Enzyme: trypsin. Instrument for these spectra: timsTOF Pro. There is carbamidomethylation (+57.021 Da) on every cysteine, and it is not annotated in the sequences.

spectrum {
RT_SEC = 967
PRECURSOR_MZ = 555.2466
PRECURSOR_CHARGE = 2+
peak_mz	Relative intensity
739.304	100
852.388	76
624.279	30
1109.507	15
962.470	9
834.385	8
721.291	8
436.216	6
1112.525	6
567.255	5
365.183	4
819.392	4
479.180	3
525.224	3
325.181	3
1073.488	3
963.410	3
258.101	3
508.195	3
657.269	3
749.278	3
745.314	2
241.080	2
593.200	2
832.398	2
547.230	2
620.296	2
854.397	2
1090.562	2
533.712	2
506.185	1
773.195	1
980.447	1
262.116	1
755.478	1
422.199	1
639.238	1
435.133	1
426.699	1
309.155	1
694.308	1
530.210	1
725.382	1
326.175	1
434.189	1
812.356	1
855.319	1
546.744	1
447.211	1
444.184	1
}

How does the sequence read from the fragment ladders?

The precursor ion at m/z 555.2466 carries charge 2+, so its neutral mass is 1108.479 Da.

Beginning at water plus a proton (19.018), read the y ions from the C-terminus:
y ion 365.183: +346.165 = a gap, not read here
y ion 436.216: +71.033 = A
y ion 567.255: +131.039 = M
y ion 624.279: +57.024 = G
y ion 739.304: +115.025 = D
y ion 852.388: +113.084 = L/I
y ion 980.447: +128.059 = Q
MH+ - last y ion: 129.04 = E

Putting the steps together: EQLDGMA[346.165 Da]. This is not a full sequence. Leu and Ile weigh the same, so both are written L.

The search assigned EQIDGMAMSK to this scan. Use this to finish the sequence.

346.165: MSK, 346.167 by calculation
The whole peptide comes to 1108.489 Da, against 1108.479 measured.

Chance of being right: 0.99
Peaks accounted for: {"y3": 365.183, "y4": 436.216, "y5": 567.255, "y6": 624.279, "y7": 739.304, "y8": 852.388, "y8^2": 426.699, "y9": 980.447, "b7": 745.314, "y7-18": 721.291, "y8-18": 834.385, "y9-17": 963.410, "b2-17": 241.080, "b5-18": 525.224}